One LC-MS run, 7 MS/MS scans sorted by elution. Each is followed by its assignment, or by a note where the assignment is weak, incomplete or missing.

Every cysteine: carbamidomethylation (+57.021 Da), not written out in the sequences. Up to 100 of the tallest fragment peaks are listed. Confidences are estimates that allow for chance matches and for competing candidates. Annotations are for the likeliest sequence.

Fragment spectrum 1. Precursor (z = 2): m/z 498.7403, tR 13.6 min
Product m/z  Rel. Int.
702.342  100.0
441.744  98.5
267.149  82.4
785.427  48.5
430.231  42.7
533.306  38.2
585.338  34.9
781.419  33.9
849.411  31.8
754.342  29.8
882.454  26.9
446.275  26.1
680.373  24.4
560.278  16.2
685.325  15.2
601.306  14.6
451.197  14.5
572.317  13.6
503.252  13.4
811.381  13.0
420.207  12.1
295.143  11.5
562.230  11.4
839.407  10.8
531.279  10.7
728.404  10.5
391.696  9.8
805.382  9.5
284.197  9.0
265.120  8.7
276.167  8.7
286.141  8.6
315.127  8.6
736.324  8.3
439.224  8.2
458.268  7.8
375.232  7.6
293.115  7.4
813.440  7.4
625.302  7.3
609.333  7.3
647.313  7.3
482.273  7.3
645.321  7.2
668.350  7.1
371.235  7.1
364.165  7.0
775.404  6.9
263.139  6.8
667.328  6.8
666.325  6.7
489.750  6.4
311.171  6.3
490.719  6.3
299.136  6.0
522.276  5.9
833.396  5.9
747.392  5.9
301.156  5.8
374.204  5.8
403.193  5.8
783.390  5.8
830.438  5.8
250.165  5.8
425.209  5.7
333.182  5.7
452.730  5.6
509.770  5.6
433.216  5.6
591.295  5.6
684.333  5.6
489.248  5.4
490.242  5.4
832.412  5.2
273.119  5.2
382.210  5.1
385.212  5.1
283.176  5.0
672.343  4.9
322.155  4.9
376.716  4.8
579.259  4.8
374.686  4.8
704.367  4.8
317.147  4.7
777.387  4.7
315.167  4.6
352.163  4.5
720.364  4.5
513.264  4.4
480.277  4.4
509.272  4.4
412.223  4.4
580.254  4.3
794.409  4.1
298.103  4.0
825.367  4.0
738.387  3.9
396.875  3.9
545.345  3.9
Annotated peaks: 430.23 is y4, 531.28 is y5, 645.32 is y6, 702.34 is y7, 849.41 is y8, 425.21 is y8++, 295.14 is b2, 352.16 is b3, 315.17 is y3-H2O, 412.22 is y4-H2O, 513.26 is y5-H2O, 684.33 is y7-H2O, 267.15 is a2, 273.12 is internal GNT
Possible identities:
  FFGNTPEGK: 90%

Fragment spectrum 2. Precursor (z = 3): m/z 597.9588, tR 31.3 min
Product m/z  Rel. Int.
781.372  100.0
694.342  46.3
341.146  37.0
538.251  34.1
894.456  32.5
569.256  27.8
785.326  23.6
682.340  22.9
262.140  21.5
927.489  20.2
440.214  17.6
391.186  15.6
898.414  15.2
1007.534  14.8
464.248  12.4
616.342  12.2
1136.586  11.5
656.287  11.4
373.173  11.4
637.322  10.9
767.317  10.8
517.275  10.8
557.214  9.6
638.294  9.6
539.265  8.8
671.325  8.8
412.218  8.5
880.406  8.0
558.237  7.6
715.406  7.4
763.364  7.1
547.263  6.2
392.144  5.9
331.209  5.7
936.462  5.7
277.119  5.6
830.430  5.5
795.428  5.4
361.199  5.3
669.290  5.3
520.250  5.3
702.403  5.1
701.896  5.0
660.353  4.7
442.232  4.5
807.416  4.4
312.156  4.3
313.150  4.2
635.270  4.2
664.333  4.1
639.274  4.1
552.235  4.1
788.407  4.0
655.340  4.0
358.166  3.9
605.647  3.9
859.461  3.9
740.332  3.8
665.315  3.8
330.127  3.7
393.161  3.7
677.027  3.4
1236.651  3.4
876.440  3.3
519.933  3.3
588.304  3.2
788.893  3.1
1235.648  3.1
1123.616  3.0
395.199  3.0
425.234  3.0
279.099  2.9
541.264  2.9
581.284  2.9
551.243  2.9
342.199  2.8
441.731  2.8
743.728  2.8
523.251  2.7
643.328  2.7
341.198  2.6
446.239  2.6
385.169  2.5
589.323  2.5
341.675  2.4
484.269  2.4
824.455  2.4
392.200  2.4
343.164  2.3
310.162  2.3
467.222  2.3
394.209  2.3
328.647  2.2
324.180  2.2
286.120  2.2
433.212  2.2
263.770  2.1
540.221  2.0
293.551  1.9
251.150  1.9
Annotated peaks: 262.14 is y2, 391.19 is y3, 538.25 is y4, 637.32 is y5, 694.34 is y6, 781.37 is y7, 894.46 is y8, 1007.53 is y9, 1136.59 is y10, 1235.65 is y11, 788.41 is y14++, 557.21 is b5, 656.29 is b6, 785.33 is b7, 898.41 is b8, 373.17 is y3-H2O, 520.25 is y4-H2O, 310.16 is y5-H2O++, 763.36 is y7-H2O, 876.44 is y8-H2O, 767.32 is b7-H2O, 880.41 is b8-H2O, 277.12 is internal FE, 341.15 is internal PDQ, 342.20 is internal VEI, 392.14 is internal FED, 440.21 is internal PDQV, 569.26 is internal PDQVE, 682.34 is internal PDQVEI, 1236.65 is y11 isotope
Possible identities:
  SEPDQVEILSGVFEDK: 50%
  SEPDQVELLSGVFEDK: 50%

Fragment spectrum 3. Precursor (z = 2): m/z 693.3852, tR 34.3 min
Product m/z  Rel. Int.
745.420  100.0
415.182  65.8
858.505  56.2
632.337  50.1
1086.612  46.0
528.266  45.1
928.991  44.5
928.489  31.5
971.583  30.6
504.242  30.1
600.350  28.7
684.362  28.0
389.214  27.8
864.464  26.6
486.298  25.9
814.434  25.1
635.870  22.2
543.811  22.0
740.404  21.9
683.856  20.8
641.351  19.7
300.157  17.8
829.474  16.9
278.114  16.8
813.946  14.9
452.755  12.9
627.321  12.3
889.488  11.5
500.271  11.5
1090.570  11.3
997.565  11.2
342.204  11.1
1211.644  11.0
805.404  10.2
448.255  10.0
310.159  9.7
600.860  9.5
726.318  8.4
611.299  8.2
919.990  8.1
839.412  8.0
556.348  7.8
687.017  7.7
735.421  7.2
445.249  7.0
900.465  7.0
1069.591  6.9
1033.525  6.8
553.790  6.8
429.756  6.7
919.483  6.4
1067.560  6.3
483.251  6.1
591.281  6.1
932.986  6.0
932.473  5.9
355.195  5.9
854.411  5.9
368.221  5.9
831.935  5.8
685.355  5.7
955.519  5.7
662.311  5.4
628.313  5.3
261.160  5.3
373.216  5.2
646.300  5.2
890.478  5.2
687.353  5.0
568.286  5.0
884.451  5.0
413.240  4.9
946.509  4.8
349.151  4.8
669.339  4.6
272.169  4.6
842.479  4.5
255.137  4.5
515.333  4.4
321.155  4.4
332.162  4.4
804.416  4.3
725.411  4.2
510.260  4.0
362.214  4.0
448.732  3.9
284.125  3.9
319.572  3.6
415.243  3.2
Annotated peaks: 389.21 is y3, 504.24 is y4, 632.34 is y5, 745.42 is y6, 373.22 is y6++, 858.51 is y7, 429.76 is y7++, 971.58 is y8, 486.30 is y8++, 1086.61 is y9, 543.81 is y9++, 600.35 is y10++, 635.87 is y11++, 300.16 is b3, 415.18 is b4, 528.27 is b5, 641.35 is b6, 997.57 is b9, 1211.64 is b11, 1069.59 is y9-NH3, 510.26 is b5-H2O, 500.27 is a5, 342.20 is internal LDL, 413.24 is internal ALDL
Possible identities:
  DALDLILKDVDR: 99%

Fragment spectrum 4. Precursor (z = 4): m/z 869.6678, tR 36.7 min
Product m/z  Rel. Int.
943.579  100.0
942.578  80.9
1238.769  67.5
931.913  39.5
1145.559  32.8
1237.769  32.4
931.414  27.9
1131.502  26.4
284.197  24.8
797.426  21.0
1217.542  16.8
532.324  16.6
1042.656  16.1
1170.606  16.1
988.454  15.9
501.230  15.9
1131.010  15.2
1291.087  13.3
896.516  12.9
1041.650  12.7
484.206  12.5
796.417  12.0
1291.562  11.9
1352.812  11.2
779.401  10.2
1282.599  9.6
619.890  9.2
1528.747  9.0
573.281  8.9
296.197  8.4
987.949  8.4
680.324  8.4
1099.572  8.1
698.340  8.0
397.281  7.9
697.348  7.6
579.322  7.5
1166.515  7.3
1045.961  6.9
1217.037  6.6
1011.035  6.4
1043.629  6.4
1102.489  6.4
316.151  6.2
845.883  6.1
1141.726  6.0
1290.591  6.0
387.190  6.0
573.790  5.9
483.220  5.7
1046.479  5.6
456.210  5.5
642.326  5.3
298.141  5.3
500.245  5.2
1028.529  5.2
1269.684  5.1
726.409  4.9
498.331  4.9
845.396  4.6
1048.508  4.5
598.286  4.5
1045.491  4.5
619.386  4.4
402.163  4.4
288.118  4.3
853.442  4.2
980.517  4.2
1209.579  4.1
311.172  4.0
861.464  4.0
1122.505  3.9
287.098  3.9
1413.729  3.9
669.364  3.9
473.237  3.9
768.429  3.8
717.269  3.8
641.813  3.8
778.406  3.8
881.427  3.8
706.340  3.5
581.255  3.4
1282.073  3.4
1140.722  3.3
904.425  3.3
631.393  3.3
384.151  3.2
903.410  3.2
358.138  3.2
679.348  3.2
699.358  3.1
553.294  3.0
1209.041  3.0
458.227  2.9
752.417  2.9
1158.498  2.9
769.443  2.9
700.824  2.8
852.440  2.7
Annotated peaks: 579.32 is y5, 1048.51 is y10, 1145.56 is y11, 573.28 is y11++, 1282.60 is y12, 641.81 is y12++, 706.34 is y13++, 845.40 is y15++, 931.41 is y17++, 987.95 is y18++, 1102.49 is y20++, 1131.01 is y21++, 1166.52 is y22++, 1217.04 is y23++, 1290.59 is y24++, 284.20 is b3, 397.28 is b4, 498.33 is b5, 896.52 is b10, 1122.51 is y21-NH3++, 1282.07 is y24-NH3++, 287.10 is internal GND, 358.14 is internal AGND, 931.91 is y17++ isotope, 988.45 is y18++ isotope, 1217.54 is y23++ isotope, 1291.09 is y24++ isotope
Possible identities:
  AVLLTGAGNVFTAGNDIGDFMEHPPAGEDSAVFR: 90%
Another precursor seems to contribute: VSEANPVVPTLVPLFR (2+, m/z 869.50): 316.15 is b3, 387.19 is b4, 501.23 is b5, 532.32 is y4, 598.29 is b6, 631.39 is y5, 697.35 is b7, 796.42 is b8, 942.58 is y8, 1041.65 is y9, 1237.77 is y11

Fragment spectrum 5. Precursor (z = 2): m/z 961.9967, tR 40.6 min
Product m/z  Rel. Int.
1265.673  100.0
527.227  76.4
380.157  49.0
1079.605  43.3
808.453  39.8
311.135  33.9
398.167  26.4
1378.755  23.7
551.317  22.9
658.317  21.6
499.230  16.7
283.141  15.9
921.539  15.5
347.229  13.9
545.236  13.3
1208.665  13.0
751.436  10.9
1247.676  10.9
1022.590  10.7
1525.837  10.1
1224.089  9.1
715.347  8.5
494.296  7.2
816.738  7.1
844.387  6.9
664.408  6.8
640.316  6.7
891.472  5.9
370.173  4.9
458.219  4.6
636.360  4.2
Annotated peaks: 347.23 is y3, 494.30 is y4, 551.32 is y5, 664.41 is y6, 751.44 is y7, 808.45 is y8, 921.54 is y9, 1022.59 is y10, 1079.61 is y11, 1208.67 is y12, 1265.67 is y13, 1378.76 is y14, 1525.84 is y15, 311.14 is b4, 398.17 is b5, 545.24 is b6, 658.32 is b7, 715.35 is b8, 844.39 is b9, 1247.68 is y13-H2O, 380.16 is b5-H2O, 527.23 is b6-H2O, 640.32 is b7-H2O, 283.14 is a4, 370.17 is a5
Possible identities:
  [Gln->pyro-Glu]-QGAASFLGEGTLGSLGFLSK: 99%

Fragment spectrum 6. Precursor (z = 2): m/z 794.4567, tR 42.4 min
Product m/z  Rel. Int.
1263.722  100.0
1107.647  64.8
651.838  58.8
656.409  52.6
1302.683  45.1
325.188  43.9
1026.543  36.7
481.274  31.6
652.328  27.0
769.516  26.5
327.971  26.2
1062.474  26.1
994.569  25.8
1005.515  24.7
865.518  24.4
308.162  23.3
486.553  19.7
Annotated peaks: 865.52 is y7, 994.57 is y8, 1107.65 is y9, 1263.72 is y11, 325.19 is b3, 481.27 is b5, 308.16 is b3-NH3
Possible identities:
  NPLGVIETSLYILR: 90%

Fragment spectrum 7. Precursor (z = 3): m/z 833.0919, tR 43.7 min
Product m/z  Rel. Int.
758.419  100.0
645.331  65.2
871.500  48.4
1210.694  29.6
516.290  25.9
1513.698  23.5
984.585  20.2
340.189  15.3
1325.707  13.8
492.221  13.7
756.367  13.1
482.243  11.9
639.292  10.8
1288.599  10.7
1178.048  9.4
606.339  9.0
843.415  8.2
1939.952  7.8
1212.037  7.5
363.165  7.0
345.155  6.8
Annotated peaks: 516.29 is y4, 645.33 is y5, 758.42 is y6, 871.50 is y7, 984.59 is y8, 1210.69 is y10, 1325.71 is y11, 363.17 is b4, 756.37 is b7, 843.42 is b8, 1513.70 is b14, 345.16 is b4-H2O, 492.22 is b5-H2O, 639.29 is b6-H2O, 340.19 is internal PEL
Possible identities:
  SFAGFFVSSIEDPELILEQNVR: 90%

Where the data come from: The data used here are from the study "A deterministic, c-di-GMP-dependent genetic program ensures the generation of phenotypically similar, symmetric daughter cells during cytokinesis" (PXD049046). organism=Myxococcus xanthus. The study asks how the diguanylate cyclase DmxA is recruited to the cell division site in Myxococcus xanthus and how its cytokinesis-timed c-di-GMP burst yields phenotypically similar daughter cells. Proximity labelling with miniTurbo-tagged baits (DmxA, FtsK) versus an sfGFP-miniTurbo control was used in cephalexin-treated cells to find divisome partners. Sample details: material: cells; treatment: biotin 100 µM and cephalexin 35 µg/ml; time: 4 h; medium: 1% CTT liquid medium; extract: streptavidin enrichment of biotinylated proteins, on-bead tryptic digest. The protease here was trypsin. Spectra were recorded on Orbitrap Exploris 480 using HCD fragmentation.